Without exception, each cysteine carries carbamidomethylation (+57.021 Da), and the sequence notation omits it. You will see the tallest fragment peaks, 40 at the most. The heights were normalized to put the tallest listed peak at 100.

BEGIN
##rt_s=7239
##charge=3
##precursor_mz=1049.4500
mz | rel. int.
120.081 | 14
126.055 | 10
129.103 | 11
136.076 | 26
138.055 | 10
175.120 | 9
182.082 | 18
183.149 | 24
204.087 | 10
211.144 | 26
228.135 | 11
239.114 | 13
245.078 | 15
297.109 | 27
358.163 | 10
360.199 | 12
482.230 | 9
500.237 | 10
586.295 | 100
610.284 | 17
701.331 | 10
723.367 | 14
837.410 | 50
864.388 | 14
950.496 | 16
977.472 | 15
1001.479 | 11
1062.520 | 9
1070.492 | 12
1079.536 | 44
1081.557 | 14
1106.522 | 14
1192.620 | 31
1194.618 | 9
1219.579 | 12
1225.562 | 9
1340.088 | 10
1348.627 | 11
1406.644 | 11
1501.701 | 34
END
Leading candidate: EDLAALEKDYEEVGLDTVADDDEQGEDY, 60%
Neutral mass: 3145.328 Da
What each peak is: Y immonium = 136.08; y1 = 182.08; b2 = 245.08; y2 = 297.11; b3 = 358.16; b5-H2O = 482.23; b5 = 500.24; b12 = 1406.64

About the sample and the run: The proteins had been digested by trypsin. Tandem mass spectra were obtained on Q Exactive HF.